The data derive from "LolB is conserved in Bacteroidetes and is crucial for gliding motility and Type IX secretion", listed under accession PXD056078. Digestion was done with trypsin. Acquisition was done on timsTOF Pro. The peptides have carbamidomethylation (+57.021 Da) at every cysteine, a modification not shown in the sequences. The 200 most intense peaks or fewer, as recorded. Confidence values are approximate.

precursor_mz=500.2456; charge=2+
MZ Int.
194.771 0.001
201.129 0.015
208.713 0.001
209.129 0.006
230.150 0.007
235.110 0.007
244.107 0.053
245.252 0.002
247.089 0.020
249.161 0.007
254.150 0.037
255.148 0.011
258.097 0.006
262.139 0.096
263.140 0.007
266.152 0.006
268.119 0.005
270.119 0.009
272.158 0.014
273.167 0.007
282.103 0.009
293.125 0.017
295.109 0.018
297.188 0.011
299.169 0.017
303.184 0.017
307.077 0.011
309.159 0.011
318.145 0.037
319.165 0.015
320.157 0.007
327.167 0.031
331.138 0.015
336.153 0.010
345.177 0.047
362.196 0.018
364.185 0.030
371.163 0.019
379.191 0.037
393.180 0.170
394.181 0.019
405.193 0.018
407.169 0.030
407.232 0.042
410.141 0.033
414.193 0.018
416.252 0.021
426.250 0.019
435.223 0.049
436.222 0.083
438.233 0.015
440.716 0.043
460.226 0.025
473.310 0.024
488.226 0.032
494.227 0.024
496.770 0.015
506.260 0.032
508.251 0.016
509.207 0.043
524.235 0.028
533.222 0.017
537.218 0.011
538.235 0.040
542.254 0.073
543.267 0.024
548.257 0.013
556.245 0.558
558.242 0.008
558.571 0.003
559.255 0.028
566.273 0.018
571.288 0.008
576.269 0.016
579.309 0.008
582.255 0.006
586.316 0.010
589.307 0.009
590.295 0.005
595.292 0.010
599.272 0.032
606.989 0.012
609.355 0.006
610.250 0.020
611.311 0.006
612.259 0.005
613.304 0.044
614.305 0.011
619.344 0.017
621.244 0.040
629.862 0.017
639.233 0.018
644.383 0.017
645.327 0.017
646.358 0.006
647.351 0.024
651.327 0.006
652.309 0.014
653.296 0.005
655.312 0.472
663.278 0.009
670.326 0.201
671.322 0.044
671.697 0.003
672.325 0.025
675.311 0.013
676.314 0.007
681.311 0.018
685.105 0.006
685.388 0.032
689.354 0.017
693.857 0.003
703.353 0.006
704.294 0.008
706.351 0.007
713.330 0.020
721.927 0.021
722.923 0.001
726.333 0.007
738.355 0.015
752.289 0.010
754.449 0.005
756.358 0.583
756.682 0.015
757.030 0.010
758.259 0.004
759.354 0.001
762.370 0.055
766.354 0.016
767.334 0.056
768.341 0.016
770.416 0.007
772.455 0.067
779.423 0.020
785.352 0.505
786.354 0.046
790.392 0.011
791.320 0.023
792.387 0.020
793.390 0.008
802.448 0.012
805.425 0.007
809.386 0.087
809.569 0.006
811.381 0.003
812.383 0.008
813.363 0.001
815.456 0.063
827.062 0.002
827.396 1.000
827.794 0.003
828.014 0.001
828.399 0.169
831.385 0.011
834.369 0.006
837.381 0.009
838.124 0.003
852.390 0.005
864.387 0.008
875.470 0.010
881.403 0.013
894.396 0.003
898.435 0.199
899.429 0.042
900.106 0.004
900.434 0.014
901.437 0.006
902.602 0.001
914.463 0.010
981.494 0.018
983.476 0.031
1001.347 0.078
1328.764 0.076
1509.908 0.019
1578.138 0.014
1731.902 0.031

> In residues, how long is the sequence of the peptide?
9 residues long.

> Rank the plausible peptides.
{"TAATVYMDK": 0.99}

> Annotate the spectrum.
- 827.396: y7
- 756.358: y6
- 556.245: y4
- 655.312: y5
- 898.435: y8
- 393.180: y3
- 828.399: y7 isotope
- 262.139: y2
- 809.386: y7-18
- 435.223: internal ATVY
- 345.177: b4
- 509.207: internal VYMD
- 440.716: y8-18(2+)
- 538.235: y4-18
- 254.150: internal ATV-18
- 410.141: internal YMD
- 327.167: b4-18
- 364.185: internal TVY
- 394.181: internal VYM
- 405.193: y7-18(2+)
- 295.109: internal YM
- 738.355: b7
- 272.158: internal ATV
- 881.403: y8-17
- 263.140: internal VY

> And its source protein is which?
TonB-dependent receptor (BKM63_04855, A0A1J7BY14), residues 788 to 796; the same sequence is also encoded elsewhere (other genes: 1).

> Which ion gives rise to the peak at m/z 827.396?
Identity of m/z 827.396: y7 - the last 7 residues (ATVYMDK), charge 1+.

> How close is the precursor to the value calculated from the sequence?
Calculated m/z 500.2444 implies an error of +2.4 ppm.

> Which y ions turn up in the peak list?
y2, y3, y4, y5, y6, y7 and y8.